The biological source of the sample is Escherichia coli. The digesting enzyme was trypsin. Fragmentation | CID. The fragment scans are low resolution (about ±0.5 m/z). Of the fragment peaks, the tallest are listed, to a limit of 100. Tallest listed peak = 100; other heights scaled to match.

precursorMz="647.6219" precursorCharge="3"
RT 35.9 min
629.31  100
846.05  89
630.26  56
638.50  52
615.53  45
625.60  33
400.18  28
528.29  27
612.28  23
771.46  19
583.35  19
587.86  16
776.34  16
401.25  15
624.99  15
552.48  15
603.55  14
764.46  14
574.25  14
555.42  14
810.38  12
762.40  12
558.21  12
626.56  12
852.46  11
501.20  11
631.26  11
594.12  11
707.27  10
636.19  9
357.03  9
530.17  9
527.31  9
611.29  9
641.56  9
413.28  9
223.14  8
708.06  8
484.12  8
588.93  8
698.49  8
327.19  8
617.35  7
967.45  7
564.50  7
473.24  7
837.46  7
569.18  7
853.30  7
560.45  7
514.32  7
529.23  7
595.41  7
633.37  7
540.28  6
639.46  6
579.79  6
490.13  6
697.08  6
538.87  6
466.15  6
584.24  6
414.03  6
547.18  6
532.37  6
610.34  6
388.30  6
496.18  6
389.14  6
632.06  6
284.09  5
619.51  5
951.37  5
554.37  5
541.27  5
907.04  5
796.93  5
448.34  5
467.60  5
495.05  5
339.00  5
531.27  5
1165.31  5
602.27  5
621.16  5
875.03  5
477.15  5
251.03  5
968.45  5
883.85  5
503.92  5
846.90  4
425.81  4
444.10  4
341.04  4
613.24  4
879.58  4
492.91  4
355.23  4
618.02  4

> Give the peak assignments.
400.18: y3, 528.29: y4, 629.31: y5, 776.34: y6, 764.46: y12^2+, 846.05: y13^2+, 251.03: b2, 1165.31: b9, 583.35: b9^2+, 771.46: b12^2+, 883.85: b14^2+, 611.29: y5-H2O, 612.28: y5-NH3, 762.40: b12-H2O^2+, 223.14: a2, 501.20: a4 or y8-H2O^2+, 574.25: y9^2+ or b9-H2O^2+, 707.27: b11^2+ or y11^2+, 641.56: precursor-H2O^3+, 613.24: y5-NH3 iso1

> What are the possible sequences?
SYYDQHQDQFTQPQR
Certainty: 99%

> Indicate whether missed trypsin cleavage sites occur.
None present.

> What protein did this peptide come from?
Periplasmic chaperone PpiD (ppiD, P0ADY1), residues 254 to 268.

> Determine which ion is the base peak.
The ion observed at m/z 629.31 is y5. It represents the last 5 residues (TQPQR), charge 1+.

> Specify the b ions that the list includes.
b2, b9, b12 and b14.